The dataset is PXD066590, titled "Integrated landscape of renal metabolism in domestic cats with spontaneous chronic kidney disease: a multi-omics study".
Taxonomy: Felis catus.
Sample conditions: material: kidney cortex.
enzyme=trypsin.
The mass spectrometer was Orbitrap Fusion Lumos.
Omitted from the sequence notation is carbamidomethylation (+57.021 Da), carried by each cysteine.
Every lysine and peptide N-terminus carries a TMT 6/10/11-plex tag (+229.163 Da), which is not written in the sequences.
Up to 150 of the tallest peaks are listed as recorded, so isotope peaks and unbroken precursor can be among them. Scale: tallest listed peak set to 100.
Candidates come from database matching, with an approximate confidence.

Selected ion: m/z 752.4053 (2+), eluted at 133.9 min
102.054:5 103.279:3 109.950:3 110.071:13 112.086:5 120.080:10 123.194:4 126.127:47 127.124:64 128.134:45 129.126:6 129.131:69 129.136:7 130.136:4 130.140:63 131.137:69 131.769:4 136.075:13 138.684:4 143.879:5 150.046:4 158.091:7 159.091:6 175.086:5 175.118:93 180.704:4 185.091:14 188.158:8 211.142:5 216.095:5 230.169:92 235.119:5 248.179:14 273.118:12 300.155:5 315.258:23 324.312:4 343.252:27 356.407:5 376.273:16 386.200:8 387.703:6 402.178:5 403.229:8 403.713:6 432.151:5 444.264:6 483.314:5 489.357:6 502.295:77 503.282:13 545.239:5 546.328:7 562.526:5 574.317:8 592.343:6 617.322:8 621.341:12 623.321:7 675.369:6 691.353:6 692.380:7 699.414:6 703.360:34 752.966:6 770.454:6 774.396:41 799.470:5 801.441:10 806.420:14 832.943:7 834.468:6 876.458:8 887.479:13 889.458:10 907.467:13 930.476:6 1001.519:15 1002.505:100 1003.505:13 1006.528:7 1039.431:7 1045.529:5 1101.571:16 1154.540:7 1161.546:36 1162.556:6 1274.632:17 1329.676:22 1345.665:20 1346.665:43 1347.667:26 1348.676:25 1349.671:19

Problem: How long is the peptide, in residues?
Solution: 11 residues long.

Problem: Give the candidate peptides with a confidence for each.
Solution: LCAEALDVLDR (0.99)

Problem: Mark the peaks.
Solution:
- 102.054: imm E
- 112.086: imm R-NH3
- 126.127: reporter ion
- 127.124: reporter ion
- 128.134: reporter ion
- 129.126: reporter ion
- 129.131: reporter ion
- 129.136: reporter ion
- 130.136: reporter ion
- 130.140: reporter ion
- 131.137: reporter ion
- 158.091: y1-NH3
- 175.118: y1
- 230.169: cleaved tag
- 273.118: y2-NH3
- 300.155: y5-H2O++
- 315.258: a1
- 343.252: b1
- 386.200: y3-NH3
- 403.229: y3
- 432.151: internal CAEA
- 502.295: y4
- 503.282: b2
- 546.328: a3
- 574.317: b3
- 617.322: y5
- 675.369: a4
- 703.360: b4
- 774.396: b5
- 801.441: y7
- 887.479: b6
- 930.476: y8
- 1001.519: y9
- 1002.505: b7
- 1003.505: b7 iso1
- 1101.571: b8
- 1161.546: y10
- 1162.556: y10 iso1
- 1329.676: b10

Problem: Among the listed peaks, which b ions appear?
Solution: b1, b2, b3, b4, b5, b6, b7, b8 and b10.